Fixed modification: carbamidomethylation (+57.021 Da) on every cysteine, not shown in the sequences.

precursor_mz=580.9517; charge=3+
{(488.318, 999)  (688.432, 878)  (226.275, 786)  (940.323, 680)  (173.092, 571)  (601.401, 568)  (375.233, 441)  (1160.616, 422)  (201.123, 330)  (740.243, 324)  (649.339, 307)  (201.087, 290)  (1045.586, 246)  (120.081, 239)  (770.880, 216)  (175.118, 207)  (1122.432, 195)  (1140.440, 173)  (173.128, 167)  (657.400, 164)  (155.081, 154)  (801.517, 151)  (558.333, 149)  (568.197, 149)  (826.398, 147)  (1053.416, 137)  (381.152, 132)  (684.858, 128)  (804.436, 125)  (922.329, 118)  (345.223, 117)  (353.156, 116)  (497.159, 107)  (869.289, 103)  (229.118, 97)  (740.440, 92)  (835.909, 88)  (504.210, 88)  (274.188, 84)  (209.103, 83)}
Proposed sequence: AEGDAHDEDISIITVR
ID confidence: confident, 99%
Alternative assignments: n/a
Modifications: none
Formula: C72H117N21O29
Calculated monoisotopic mass: 1739.8326 Da
Mass error: +0.4 ppm
Matched intensity: 73%
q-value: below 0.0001
Organism: Chlamydomonas reinhardtii
Residues whose order the peaks leave open: A1-E2, G3-D4, E8-D9
Peak annotations:
y_1+ +R	175.118
y_2+ +V	274.188
y_3+ +T	375.233
y_4+ +I	488.318
y_5+ +I	601.401
y_6+ +S	688.432
y_7+ +I	801.517
y_9+ +ED	1045.586
y_10+ +D	1160.616
y_11++ +H	649.339
y_12++ +A	684.858
y_14++ +GD	770.880
b_2+ +AE	201.087
b_9+	940.323
b_10+ +I	1053.416
b_11+ +S	1140.440
y_15-H2O++	826.398
b_11-H2O+	1122.432
a_2+	173.092
internal-IS-CO	173.128
internal-IS	201.123
internal-AH	209.103
internal-DI	229.118
internal-GDAH	381.152
internal-HDED	497.159

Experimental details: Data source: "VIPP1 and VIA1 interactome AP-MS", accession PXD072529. Species in the dataset: Synechocystis sp. PCC 6803 and Chlamydomonas reinhardtii. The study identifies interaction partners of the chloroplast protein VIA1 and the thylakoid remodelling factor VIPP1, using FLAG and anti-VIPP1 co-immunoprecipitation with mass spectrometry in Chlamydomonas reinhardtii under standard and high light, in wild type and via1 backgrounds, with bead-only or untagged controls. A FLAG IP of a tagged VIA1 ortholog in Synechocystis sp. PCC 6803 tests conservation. Sample conditions: extract: co-immunoprecipitation eluate, in-gel trypsin digest. The peptides result from digestion with trypsin. The data were collected using HCD fragmentation.